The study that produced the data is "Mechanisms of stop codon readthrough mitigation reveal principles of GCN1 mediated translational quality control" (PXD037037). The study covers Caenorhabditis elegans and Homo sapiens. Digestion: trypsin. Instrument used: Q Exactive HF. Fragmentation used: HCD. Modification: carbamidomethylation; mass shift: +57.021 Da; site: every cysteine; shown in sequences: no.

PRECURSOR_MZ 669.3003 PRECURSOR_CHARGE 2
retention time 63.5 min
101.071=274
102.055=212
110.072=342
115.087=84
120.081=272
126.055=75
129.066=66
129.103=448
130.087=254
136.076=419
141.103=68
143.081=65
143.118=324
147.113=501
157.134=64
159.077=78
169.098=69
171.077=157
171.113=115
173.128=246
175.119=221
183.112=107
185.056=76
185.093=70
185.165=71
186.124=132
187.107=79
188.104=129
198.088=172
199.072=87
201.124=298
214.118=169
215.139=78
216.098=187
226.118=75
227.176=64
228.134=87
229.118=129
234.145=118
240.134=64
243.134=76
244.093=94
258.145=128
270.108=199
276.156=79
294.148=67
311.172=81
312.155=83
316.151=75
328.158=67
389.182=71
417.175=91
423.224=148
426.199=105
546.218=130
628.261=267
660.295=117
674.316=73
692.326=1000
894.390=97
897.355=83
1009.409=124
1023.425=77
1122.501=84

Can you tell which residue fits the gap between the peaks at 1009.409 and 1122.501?
Observed difference: 113.092. Matching residue: leucine or isoleucine (L/I). Residue mass: 113.084.

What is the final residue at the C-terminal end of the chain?
Lysine (K).

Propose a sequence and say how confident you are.
1. QSLDSDPGDFEK	99%

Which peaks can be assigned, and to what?
ion	m/z
y6	692.33
y1	147.11
y1-H2O	129.10
int(SL)	201.12
a1	101.07
imm. F	120.08
b6-H2O	628.26
y1-NH3	130.09
int(SL-CO)	173.13
imm. E	102.06
int(DPG)	270.11
b2	216.10
b2-H2O	198.09
y3	423.22
int(PGDFE)	546.22
a2	188.10
int(LD)	229.12
y2-H2O	258.15
y9	1009.41
p-H2O++	660.30
int(SL-H2O)	183.11
b4-H2O	426.20
y8	894.39
int(PGDF)	417.18
b2-NH3	199.07
y10	1122.50
b9-H2O	897.36
b3-NH3	312.16
b3-H2O	311.17
y2	276.16
int(SLD)	316.15
y6-H2O	674.32

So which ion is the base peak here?
m/z 692.326 is assigned as y6, that is, the last 6 residues (PGDFEK), charge 1+.

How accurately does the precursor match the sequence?
Using the theoretical m/z of 669.2964, one obtains an error of +5.8 ppm.

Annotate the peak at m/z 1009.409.
The ion y9 gives the peak at m/z 1009.409; it corresponds to the last 9 residues (DSDPGDFEK), charge 1+.

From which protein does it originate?
ANK_REP_REGION domain-containing protein (CELE_R31.2, Q22015, Caenorhabditis elegans), residues 362 to 373.